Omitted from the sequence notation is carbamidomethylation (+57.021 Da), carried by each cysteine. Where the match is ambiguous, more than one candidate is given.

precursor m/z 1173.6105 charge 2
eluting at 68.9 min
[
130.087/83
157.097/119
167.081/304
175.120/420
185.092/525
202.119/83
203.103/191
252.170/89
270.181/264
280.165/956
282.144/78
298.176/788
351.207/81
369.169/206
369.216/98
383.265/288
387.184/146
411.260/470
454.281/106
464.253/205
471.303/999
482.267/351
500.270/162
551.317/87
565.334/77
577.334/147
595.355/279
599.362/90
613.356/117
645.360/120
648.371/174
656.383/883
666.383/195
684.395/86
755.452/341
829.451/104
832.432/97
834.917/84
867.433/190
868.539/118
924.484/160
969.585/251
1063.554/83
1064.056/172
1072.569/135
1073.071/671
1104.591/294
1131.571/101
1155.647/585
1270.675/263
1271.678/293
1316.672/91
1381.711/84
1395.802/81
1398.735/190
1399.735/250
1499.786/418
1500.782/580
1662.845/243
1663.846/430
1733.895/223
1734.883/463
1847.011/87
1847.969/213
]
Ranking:
#1 TTPSIIAYTQDGETLVGQPAKR - high
PTMs: none | Theoretical neutral mass: 2345.2227 Da | Precursor error: -6.9 ppm | Bonds covered: 16 of 21 | Residues the ladder does not order: P3-S4, G12-E13, P19-K21
What each peak is:
- 175.120: y1 +R
- 471.303: y4 +PAK
- 599.362: y5 +Q
- 656.383: y6 +G
- 755.452: y7 +V
- 868.539: y8 +L
- 969.585: y9 +T
- 1155.647: y11 +GE
- 1270.675: y12 +D
- 1398.735: y13 +Q
- 1499.786: y14 +T
- 1662.845: y15 +Y
- 1733.895: y16 +A
- 1072.569: y20++
- 203.103: b2 +TT
- 387.184: b4 +PS
- 500.270: b5 +I
- 613.356: b6 +I
- 684.395: b7 +A
- 454.281: y4-NH3
- 1381.711: y13-NH3
- 1064.056: y20-NH3++
- 185.092: b2-H2O
- 282.144: b3-H2O
- 666.383: b7-H2O
- 829.451: b8-H2O
- 157.097: internal VG
- 270.181: internal LVG
- 280.165: internal PSI-H2O
- 298.176: internal PSI
- 411.260: internal PSII
- 645.360: internal PSIIAY
- 1271.678: y12 iso1
- 1399.735: y13 iso1
- 1500.782: y14 iso1
- 1663.846: y15 iso1

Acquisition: Enzyme: trypsin. Peptides were fragmented with HCD and the spectra were recorded on Q Exactive HF.